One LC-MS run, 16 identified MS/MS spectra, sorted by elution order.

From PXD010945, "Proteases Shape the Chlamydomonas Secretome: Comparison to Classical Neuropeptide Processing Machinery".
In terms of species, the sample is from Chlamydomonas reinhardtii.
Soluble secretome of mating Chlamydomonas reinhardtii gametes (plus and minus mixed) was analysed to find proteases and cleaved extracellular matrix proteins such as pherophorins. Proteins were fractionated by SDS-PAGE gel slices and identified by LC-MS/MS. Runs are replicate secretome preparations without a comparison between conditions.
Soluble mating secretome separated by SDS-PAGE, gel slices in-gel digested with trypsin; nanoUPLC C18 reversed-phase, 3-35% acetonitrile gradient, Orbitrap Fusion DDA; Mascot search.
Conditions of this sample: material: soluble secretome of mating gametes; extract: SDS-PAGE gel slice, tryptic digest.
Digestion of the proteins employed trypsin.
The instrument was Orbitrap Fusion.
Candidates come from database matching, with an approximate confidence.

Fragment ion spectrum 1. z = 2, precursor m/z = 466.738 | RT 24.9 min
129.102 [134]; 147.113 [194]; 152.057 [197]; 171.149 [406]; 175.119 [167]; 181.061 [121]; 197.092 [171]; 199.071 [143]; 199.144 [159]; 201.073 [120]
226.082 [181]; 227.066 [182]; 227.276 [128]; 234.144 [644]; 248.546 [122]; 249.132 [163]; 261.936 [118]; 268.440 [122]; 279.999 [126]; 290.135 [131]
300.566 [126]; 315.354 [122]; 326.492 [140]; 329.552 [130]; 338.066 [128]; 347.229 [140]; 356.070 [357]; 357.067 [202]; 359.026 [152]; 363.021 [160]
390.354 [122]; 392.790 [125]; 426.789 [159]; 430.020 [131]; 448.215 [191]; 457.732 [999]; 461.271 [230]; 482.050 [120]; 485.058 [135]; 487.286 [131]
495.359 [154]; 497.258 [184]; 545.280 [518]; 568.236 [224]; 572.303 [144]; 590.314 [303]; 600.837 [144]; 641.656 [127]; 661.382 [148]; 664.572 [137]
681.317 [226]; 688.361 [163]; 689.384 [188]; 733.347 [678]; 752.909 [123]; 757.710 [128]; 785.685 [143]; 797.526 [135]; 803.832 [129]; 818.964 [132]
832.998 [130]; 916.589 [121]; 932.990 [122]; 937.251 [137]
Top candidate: QDVENISK
Confidence: 99%
Alternatives: none close
Protein's organism: Chlamydomonas reinhardtii; Order not fixed by the main ion series: Q1-D2
Ion assignments: 147.11 -> y1, 234.14 -> y2, 347.23 -> y3, 461.27 -> y4, 590.31 -> y5, 689.38 -> y6, 129.10 -> y1-H2O, 572.30 -> y5-H2O, 226.08 -> b2-H2O, 227.07 -> b2-NH3, 568.24 -> b5-H2O, 681.32 -> b6-H2O, 457.73 -> prec-H2O^2

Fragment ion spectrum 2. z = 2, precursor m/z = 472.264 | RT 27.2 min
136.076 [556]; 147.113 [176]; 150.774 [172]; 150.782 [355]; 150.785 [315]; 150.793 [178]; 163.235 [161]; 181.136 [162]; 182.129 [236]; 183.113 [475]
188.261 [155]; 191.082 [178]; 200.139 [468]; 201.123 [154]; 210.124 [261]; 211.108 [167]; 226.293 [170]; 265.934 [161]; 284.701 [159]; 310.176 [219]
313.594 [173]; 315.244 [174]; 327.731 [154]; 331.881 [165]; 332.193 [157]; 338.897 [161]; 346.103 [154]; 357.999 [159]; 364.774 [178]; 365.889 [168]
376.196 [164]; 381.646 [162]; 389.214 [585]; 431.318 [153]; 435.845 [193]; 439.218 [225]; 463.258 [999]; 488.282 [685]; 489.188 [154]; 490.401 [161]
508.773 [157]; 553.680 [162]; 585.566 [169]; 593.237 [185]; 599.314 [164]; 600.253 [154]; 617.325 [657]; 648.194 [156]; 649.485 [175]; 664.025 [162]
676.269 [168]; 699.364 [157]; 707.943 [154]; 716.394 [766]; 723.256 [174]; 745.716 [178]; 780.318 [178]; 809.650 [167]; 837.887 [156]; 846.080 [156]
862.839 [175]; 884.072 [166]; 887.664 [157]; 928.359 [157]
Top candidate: QVVEVGGQK
Confidence: 99%
Alternatives: none close
Protein's organism: Chlamydomonas reinhardtii; Order not fixed by the main ion series: Q1-V2, G7-Q8
Ion assignments: 147.11 -> y1, 332.19 -> y3, 389.21 -> y4, 488.28 -> y5, 617.33 -> y6, 716.39 -> y7, 599.31 -> y6-H2O, 699.36 -> y7-NH3, 210.12 -> b2-H2O, 211.11 -> b2-NH3, 310.18 -> b3-NH3, 439.22 -> b4-NH3, 200.14 -> a2, 463.26 -> prec-H2O^2

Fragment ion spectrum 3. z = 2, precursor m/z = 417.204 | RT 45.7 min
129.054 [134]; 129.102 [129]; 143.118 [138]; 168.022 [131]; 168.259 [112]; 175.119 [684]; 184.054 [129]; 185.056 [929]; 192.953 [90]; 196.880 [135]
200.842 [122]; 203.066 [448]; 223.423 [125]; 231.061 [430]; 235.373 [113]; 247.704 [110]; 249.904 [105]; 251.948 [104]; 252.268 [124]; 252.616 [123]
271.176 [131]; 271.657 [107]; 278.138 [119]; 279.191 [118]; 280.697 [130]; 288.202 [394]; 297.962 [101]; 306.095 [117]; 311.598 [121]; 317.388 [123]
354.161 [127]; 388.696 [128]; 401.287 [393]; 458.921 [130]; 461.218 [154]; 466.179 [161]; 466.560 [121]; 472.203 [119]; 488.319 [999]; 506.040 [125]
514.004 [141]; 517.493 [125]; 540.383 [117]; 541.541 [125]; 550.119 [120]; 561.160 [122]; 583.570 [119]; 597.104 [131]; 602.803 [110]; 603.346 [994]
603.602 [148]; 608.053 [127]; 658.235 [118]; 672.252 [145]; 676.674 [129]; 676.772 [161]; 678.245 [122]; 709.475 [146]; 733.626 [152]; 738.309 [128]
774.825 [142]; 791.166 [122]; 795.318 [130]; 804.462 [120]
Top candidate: DDDSLLR
Confidence: 99%
Alternatives: none close
Order not fixed by the main ion series: none
Ion assignments: 175.12 -> y1, 288.20 -> y2, 401.29 -> y3, 488.32 -> y4, 603.35 -> y5, 231.06 -> b2, 271.18 -> y2-NH3, 203.07 -> a2

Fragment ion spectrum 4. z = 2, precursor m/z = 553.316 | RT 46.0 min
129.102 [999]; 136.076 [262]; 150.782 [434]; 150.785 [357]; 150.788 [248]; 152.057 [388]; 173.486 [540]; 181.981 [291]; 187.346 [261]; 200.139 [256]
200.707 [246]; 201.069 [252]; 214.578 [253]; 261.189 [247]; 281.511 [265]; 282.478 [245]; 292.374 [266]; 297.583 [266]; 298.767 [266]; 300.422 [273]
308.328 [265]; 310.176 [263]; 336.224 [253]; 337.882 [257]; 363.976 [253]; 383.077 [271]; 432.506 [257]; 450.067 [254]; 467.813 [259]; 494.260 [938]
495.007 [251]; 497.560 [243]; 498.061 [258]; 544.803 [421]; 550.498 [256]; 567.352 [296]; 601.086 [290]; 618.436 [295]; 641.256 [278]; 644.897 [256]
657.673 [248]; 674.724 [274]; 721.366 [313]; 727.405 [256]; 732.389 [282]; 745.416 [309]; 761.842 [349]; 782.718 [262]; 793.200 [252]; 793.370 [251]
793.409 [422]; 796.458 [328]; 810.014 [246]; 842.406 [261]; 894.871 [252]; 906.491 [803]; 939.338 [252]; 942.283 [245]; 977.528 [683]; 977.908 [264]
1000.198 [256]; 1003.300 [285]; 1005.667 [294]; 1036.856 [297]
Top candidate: KALGIEPSYK
Confidence: 99%
Alternatives: none close
Protein's organism: Chlamydomonas reinhardtii; Order not fixed by the main ion series: G4-E6, P7-S8, Y9-K10
Ion assignments: 310.18 -> y2, 494.26 -> y4, 793.41 -> y7, 906.49 -> y8, 977.53 -> y9, 200.14 -> b2, 796.46 -> b8, 129.10 -> y1-H2O, 544.80 -> prec-NH3^2, 136.08 -> imm Y

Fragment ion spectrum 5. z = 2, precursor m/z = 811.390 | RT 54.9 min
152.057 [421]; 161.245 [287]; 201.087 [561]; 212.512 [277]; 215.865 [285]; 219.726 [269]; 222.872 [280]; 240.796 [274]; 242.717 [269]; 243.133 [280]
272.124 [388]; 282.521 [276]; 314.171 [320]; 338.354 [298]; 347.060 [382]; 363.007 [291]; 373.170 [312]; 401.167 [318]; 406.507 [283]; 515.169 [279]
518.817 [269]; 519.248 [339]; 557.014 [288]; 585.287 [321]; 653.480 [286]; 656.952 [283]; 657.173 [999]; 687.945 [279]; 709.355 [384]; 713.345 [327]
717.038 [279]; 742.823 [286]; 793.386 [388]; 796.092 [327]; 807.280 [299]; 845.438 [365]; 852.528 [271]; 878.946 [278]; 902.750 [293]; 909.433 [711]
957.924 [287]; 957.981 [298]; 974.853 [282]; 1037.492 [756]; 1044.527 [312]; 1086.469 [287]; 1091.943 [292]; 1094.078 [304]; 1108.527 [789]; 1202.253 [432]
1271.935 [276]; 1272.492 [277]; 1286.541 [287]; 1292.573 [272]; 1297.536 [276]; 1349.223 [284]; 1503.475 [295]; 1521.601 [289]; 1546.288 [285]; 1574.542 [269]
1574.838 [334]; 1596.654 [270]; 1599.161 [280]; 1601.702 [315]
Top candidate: AEAELAQAEAATTAM[Oxidation]K
Confidence: 90%
Alternatives: none close
Protein's organism: Chlamydomonas reinhardtii; Order not fixed by the main ion series: A1-E2, A8-E9, A10-K16
Ion assignments: 709.36 -> y7, 909.43 -> y9, 1037.49 -> y10, 519.25 -> y10^2, 1108.53 -> y11, 201.09 -> b2, 272.12 -> b3, 401.17 -> b4, 585.29 -> b6, 713.35 -> b7, 845.44 -> y9-CH4SO, 1044.53 -> y11-CH4SO, 373.17 -> a4, 314.17 -> internal-AEL

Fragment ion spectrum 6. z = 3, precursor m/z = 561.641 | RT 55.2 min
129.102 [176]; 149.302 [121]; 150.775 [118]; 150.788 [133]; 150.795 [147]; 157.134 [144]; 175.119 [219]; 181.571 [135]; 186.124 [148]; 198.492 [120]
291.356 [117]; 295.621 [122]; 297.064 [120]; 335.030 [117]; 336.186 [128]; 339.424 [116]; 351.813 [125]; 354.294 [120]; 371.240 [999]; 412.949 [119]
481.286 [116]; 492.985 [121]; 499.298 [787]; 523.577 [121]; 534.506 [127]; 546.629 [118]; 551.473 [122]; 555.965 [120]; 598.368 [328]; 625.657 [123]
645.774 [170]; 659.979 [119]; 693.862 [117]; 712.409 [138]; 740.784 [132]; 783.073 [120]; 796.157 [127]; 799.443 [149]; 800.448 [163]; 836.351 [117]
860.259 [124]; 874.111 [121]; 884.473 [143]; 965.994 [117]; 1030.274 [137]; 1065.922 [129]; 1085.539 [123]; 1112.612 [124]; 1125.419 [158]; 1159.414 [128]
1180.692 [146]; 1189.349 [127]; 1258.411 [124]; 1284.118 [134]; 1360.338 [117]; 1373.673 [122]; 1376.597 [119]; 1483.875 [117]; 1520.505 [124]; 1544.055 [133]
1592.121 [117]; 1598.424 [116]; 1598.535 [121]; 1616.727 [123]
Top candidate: AKEILAEESNVQPVR
Confidence: 90%
Alternatives: none close
Protein's organism: Chlamydomonas reinhardtii; Order not fixed by the main ion series: A1-E8, P13-V14
Ion assignments: 175.12 -> y1, 371.24 -> y3, 186.12 -> y3^2, 499.30 -> y4, 598.37 -> y5, 712.41 -> y6, 799.44 -> y7, 884.47 -> b8, 1085.54 -> b10, 481.29 -> y4-H2O, 555.97 -> prec-NH3^3

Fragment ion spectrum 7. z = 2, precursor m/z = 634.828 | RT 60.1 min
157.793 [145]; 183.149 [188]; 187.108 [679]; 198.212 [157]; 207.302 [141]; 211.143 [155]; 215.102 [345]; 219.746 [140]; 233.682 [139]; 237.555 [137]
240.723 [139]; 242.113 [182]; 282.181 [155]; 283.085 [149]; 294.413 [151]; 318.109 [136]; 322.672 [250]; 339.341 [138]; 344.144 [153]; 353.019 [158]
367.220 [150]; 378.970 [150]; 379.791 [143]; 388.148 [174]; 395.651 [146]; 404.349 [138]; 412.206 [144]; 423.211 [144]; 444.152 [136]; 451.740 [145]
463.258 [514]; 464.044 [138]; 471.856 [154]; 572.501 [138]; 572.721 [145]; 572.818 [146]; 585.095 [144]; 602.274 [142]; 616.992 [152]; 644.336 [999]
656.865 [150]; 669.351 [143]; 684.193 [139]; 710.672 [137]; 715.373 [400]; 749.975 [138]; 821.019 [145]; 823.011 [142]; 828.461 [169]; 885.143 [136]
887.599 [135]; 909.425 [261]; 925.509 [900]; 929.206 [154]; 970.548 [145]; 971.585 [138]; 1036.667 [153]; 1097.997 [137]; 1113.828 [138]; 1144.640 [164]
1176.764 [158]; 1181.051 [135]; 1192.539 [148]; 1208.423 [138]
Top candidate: DVEPLAPADSVR
Confidence: 90%
Alternatives: none close
Protein's organism: Chlamydomonas reinhardtii; Order not fixed by the main ion series: D1-V2, P7-R12
Ion assignments: 644.34 -> y6, 322.67 -> y6^2, 715.37 -> y7, 828.46 -> y8, 925.51 -> y9, 463.26 -> y9^2, 215.10 -> b2, 344.14 -> b3, 187.11 -> a2, 282.18 -> internal-PLA

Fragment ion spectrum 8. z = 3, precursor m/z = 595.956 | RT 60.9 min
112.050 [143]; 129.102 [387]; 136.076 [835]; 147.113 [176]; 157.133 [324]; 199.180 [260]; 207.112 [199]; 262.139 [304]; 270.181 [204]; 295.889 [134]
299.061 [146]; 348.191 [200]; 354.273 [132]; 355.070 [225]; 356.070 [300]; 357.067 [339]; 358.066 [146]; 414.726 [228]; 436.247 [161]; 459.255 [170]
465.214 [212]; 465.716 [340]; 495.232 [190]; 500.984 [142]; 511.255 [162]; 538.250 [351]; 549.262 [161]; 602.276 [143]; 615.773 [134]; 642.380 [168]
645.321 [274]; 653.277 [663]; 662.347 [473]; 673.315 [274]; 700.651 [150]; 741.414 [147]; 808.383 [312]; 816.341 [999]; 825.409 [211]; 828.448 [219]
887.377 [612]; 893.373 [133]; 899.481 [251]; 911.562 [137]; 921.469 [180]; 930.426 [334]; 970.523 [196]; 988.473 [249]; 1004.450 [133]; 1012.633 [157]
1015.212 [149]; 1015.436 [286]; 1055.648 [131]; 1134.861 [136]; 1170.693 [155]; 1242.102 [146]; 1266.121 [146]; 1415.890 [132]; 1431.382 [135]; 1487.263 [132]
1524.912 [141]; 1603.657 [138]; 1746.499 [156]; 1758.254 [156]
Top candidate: LLKGETEGAAYDFEDK
Confidence: 99%
Alternatives: none close
Protein's organism: Chlamydomonas reinhardtii; Order not fixed by the main ion series: L1-T6, F13-E14
Ion assignments: 147.11 -> y1, 262.14 -> y2, 538.25 -> y4, 653.28 -> y5, 816.34 -> y6, 887.38 -> y7, 1015.44 -> y9, 642.38 -> b6, 828.45 -> b8, 414.73 -> b8^2, 899.48 -> b9, 970.52 -> b10, 129.10 -> y1-H2O, 199.18 -> a2, 136.08 -> imm Y

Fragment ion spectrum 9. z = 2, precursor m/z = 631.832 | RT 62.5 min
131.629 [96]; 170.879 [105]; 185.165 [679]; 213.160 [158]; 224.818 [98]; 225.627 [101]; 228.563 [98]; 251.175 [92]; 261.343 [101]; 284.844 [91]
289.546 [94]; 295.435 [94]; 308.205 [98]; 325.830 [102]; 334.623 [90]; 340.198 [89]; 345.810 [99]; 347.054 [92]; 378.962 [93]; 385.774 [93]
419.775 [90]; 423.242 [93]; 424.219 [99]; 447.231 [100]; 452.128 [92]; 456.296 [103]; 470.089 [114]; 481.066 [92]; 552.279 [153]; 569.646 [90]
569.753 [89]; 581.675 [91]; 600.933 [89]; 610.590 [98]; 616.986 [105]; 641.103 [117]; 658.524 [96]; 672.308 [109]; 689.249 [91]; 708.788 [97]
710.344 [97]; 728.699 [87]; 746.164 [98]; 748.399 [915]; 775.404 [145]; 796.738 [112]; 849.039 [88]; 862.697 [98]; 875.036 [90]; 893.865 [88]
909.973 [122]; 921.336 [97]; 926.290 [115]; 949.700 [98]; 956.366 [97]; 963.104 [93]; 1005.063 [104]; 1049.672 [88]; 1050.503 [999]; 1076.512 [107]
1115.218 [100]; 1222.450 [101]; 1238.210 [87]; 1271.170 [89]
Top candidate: VIGGGMPVGAYGGK
Confidence: 90%
Alternatives: none close
Protein's organism: Chlamydomonas reinhardtii; Order not fixed by the main ion series: V1-I2, G3-M6, P7-V8, G9-A10, Y11-K14
Ion assignments: 424.22 -> y4, 552.28 -> y6, 748.40 -> y8, 1050.50 -> y12, 213.16 -> b2, 185.17 -> a2

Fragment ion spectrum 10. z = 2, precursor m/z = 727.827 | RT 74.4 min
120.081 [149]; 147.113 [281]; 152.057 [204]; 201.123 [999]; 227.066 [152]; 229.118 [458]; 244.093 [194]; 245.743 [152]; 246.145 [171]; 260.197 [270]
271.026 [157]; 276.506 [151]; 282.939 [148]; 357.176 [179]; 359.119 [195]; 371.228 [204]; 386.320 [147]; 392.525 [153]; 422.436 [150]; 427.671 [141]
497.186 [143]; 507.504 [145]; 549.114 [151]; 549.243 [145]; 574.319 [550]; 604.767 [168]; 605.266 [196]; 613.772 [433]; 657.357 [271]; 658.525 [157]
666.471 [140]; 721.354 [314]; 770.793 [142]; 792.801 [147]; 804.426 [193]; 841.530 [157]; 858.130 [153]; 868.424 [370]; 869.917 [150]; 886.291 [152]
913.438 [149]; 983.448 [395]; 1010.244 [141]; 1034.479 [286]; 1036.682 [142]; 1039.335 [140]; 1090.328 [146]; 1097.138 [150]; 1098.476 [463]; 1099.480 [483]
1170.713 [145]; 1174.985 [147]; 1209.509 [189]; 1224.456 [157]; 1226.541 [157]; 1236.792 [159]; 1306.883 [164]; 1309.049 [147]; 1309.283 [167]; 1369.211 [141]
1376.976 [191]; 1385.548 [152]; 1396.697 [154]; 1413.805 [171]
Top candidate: DLQDDFM[Oxidation]GGAEIK
Confidence: 99%
Alternatives: none close
Protein's organism: Chlamydomonas reinhardtii; Order not fixed by the main ion series: D1-L2, G8-E11
Ion assignments: 147.11 -> y1, 260.20 -> y2, 574.32 -> y6, 721.35 -> y7, 868.42 -> y8, 983.45 -> y9, 1098.48 -> y10, 1226.54 -> y11, 613.77 -> y11^2, 229.12 -> b2, 357.18 -> b3, 371.23 -> y3-H2O, 657.36 -> y7-CH4SO, 804.43 -> y8-CH4SO, 1034.48 -> y10-CH4SO, 1209.51 -> y11-NH3, 604.77 -> y11-H2O^2, 201.12 -> a2, 244.09 -> internal-QD, 359.12 -> internal-QDD, 120.08 -> imm F, 605.27 -> y11-H2O^2 M+1, 1099.48 -> y10 M+1

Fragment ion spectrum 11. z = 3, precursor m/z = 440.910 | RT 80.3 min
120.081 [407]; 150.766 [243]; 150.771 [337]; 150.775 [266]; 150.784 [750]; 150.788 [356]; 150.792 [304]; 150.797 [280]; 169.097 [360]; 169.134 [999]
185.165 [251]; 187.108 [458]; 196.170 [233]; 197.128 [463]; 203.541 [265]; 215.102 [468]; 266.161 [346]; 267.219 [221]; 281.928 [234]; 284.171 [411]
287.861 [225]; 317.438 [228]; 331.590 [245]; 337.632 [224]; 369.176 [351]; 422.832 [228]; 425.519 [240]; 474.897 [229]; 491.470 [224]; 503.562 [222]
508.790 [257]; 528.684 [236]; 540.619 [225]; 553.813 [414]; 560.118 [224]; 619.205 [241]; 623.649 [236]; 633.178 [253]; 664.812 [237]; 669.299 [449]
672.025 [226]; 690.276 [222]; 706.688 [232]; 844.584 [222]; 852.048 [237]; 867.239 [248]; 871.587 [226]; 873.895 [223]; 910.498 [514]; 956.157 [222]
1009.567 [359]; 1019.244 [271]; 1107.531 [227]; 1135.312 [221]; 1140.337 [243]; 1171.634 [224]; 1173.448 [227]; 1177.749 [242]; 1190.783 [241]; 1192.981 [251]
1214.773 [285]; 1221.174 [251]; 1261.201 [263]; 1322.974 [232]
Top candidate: VDPVGDLDIIHK
Confidence: 90%
Alternatives: none close
Protein's organism: Chlamydomonas reinhardtii; Order not fixed by the main ion series: V1-D2, G5-I10, H11-K12
Ion assignments: 284.17 -> y2, 910.50 -> y8, 1009.57 -> y9, 553.81 -> y10^2, 215.10 -> b2, 266.16 -> y2-H2O, 187.11 -> a2

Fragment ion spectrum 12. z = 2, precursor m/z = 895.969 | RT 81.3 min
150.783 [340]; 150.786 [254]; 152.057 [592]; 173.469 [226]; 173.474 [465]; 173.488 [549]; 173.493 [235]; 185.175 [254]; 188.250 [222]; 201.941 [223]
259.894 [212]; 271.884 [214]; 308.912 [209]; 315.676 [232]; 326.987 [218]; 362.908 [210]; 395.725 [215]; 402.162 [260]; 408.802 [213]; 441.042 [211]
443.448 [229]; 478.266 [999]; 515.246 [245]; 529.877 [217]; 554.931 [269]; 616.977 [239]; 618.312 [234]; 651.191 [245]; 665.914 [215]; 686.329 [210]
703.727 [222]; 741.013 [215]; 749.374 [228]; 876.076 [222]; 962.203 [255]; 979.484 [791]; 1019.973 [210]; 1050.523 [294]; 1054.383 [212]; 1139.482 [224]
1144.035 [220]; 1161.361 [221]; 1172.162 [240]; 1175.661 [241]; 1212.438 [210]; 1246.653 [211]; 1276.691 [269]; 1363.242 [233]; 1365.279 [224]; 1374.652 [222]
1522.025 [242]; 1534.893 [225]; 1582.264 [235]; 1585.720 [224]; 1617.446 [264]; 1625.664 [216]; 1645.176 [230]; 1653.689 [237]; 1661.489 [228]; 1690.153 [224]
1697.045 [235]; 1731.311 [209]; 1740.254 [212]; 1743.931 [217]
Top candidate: DTNALLLAGSANTAPAYK
Confidence: 90%
Alternatives: none close
Order not fixed by the main ion series: D1-A4, G9-A14, P15-K18
Ion assignments: 478.27 -> y4, 979.48 -> y10, 1050.52 -> y11, 1276.69 -> y13, 402.16 -> b4, 515.25 -> b5

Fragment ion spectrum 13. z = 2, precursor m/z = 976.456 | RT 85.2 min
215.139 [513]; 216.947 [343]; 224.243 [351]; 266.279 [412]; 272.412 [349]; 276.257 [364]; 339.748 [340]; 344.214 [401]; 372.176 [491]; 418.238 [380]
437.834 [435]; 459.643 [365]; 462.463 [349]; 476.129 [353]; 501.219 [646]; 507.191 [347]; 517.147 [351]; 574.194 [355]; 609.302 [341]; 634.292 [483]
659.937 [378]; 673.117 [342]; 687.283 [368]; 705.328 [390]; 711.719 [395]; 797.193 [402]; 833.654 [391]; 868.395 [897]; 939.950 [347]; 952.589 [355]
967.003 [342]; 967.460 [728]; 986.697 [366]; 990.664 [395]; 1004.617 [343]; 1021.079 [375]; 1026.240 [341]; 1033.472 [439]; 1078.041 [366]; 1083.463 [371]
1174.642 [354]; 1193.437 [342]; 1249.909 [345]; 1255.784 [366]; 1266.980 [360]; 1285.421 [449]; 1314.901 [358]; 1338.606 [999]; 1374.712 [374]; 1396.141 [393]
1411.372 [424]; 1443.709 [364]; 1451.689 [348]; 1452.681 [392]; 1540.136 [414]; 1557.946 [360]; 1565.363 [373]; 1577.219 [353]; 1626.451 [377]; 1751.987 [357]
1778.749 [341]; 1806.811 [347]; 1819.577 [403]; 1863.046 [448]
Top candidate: IEEELGENAVYAGESWR
Confidence: 90%
Alternatives: none close
Order not fixed by the main ion series: I1-E3, G6-A9, G13-R17
Ion assignments: 634.29 -> y5, 705.33 -> y6, 868.40 -> y7, 967.46 -> y8, 1338.61 -> y12, 1451.69 -> y13, 372.18 -> b3, 501.22 -> b4, 215.14 -> a2, 1452.68 -> y13 M+1

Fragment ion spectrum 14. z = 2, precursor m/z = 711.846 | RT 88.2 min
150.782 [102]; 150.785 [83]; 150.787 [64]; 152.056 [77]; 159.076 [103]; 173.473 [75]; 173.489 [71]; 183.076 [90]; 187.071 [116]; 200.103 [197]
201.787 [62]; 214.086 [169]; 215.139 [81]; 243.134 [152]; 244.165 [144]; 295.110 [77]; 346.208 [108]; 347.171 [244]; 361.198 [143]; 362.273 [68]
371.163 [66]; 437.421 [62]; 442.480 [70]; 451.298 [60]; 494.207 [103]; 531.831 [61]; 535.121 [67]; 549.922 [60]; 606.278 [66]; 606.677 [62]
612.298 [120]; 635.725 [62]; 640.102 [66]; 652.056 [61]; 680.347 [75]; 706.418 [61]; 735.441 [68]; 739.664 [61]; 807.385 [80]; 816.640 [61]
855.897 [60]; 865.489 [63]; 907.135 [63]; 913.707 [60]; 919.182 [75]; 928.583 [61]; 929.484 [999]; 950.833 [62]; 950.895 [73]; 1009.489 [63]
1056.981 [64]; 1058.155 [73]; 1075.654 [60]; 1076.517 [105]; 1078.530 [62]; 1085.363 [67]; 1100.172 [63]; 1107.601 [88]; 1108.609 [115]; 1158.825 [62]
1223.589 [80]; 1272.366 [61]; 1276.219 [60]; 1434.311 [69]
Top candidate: AQFM[Oxidation]PSAIAEWR
Confidence: 90%
Alternatives: none close
Protein's organism: Chlamydomonas reinhardtii; Order not fixed by the main ion series: A1-Q2, P5-E10, W11-R12
Ion assignments: 361.20 -> y2, 929.48 -> y8, 1076.52 -> y9, 1223.59 -> y10, 612.30 -> y10^2, 200.10 -> b2, 347.17 -> b3, 494.21 -> b4, 183.08 -> b2-NH3

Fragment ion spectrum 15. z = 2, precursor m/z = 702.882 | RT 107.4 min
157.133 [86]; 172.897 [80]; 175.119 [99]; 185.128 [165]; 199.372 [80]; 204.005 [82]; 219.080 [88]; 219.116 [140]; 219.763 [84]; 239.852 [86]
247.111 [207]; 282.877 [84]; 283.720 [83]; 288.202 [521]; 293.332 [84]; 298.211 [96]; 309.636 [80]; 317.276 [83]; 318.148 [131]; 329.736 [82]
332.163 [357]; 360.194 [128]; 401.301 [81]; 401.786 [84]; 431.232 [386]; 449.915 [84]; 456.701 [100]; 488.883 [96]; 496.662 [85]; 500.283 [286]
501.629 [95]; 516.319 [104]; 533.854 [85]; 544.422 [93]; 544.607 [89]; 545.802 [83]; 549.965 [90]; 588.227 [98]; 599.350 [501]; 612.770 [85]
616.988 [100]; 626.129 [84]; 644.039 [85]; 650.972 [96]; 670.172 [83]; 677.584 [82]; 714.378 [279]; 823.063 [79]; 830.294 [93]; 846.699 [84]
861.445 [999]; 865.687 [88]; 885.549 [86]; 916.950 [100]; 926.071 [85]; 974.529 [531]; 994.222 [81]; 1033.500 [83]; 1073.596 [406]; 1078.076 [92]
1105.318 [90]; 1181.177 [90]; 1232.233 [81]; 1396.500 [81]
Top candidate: LAM[Oxidation]VLFDVPDIR
Confidence: 99%
Alternatives: none close
Protein's organism: Chlamydomonas reinhardtii; Order not fixed by the main ion series: L1-A2, P9-D10
Ion assignments: 175.12 -> y1, 288.20 -> y2, 500.28 -> y4, 599.35 -> y5, 714.38 -> y6, 861.45 -> y7, 974.53 -> y8, 1073.60 -> y9, 185.13 -> b2, 332.16 -> b3, 431.23 -> b4, 157.13 -> a2, 219.08 -> internal-AM[Oxidation], 219.12 -> internal-M[Oxidation]V-CO, 247.11 -> internal-M[Oxidation]V, 318.15 -> internal-AM[Oxidation]V, 360.19 -> internal-M[Oxidation]VL

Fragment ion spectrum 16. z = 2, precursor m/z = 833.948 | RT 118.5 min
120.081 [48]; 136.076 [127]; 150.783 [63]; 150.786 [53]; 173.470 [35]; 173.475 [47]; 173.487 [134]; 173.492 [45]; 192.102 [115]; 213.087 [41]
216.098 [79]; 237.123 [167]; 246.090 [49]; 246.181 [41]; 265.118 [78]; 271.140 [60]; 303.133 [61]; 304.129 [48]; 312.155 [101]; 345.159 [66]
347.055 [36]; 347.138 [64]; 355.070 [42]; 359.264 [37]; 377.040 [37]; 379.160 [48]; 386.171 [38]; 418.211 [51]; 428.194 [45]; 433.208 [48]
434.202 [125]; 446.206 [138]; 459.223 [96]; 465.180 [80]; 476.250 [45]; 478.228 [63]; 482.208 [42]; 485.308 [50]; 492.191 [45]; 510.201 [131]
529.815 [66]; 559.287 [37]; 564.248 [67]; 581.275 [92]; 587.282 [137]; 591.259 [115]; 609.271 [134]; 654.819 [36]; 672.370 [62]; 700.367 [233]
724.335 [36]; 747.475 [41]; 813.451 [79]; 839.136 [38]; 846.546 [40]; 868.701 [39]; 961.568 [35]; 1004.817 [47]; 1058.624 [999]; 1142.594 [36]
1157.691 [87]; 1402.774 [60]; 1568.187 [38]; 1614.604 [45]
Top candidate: YTGGMVPDVFQIIVK
Confidence: 99%
Alternatives: none close
Order not fixed by the main ion series: Y1-T2, F10-I12, V14-K15
Ion assignments: 246.18 -> y2, 359.26 -> y3, 747.48 -> y6, 846.55 -> y7, 961.57 -> y8, 1058.62 -> y9, 529.82 -> y9^2, 1157.69 -> y10, 1402.77 -> y13, 265.12 -> b2, 379.16 -> b4, 510.20 -> b5, 609.27 -> b6, 304.13 -> b3-H2O, 492.19 -> b5-H2O, 591.26 -> b6-H2O, 237.12 -> a2, 482.21 -> a5, 581.28 -> a6, 213.09 -> internal-PD, 216.10 -> internal-TGG, 246.09 -> internal-GGM, 312.16 -> internal-VPD, 345.16 -> internal-GGMV, 347.14 -> internal-TGGM, 459.22 -> internal-PDVF, 587.28 -> internal-PDVFQ, 700.37 -> internal-PDVFQI, 120.08 -> imm F, 136.08 -> imm Y